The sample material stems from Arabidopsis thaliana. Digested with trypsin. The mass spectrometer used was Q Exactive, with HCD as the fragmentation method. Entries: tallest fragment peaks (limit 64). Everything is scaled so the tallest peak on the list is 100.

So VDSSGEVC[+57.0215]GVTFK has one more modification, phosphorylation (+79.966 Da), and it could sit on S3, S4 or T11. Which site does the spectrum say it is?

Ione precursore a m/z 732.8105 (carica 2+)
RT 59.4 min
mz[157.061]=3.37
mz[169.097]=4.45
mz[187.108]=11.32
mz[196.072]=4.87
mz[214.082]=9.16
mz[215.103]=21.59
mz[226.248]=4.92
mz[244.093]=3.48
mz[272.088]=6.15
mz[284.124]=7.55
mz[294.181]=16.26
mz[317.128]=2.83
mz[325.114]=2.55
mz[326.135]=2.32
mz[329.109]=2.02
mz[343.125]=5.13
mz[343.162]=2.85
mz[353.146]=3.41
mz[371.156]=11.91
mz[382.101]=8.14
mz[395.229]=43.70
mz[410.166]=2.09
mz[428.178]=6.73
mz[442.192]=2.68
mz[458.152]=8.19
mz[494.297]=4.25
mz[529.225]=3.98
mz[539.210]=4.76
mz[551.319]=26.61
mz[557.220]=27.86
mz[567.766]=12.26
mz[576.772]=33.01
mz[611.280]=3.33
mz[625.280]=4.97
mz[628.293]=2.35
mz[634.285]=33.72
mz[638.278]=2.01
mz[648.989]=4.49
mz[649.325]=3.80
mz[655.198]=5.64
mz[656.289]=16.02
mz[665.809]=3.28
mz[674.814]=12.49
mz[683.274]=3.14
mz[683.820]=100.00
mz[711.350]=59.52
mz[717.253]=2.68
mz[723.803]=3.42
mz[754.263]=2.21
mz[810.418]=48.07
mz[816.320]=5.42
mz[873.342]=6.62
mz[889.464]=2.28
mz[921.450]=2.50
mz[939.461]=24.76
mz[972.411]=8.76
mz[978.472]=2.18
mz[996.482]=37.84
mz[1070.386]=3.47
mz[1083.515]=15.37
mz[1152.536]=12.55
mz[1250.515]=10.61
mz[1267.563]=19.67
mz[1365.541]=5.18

Site = S3; peptide = VDS[+79.9663]SGEVC[+57.0215]GVTFK. Placement on S3 fits b3 at 382.101 and y10 at 1083.515; placement on S4 does not. With the modification on S3 there is a fit to y3 at 395.229, y6 at 711.350 and y7 at 810.418; with it on T11 there is not.

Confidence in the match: 0.99
Annotated peaks: 187.108 is a2; 215.103 is b2; 284.124 is b3-H3PO4; 294.181 is y2; 317.128 is int VC[+57.0215]G; 371.156 is b4-H3PO4; 382.101 is b3; 395.229 is y3; 428.178 is b5-H3PO4; 494.297 is y4; 551.319 is y5; 557.220 is b6-H3PO4; 576.772 is y11-H3PO4^2+; 634.285 is y12-H3PO4^2+; 655.198 is b6; 656.289 is b7-H3PO4; 683.274 is y12^2+; 683.820 is precursor-H3PO4^2+; 711.350 is y6; 723.803 is precursor-H2O^2+; 754.263 is b7; 810.418 is y7; 816.320 is b8-H3PO4; 873.342 is b9-H3PO4; 921.450 is y8-H2O; 939.461 is y8; 972.411 is b10-H3PO4; 978.472 is y9-H2O; 996.482 is y9; 1070.386 is b10; 1083.515 is y10; 1152.536 is y11-H3PO4; 1250.515 is y11; 1267.563 is y12-H3PO4; 1365.541 is y12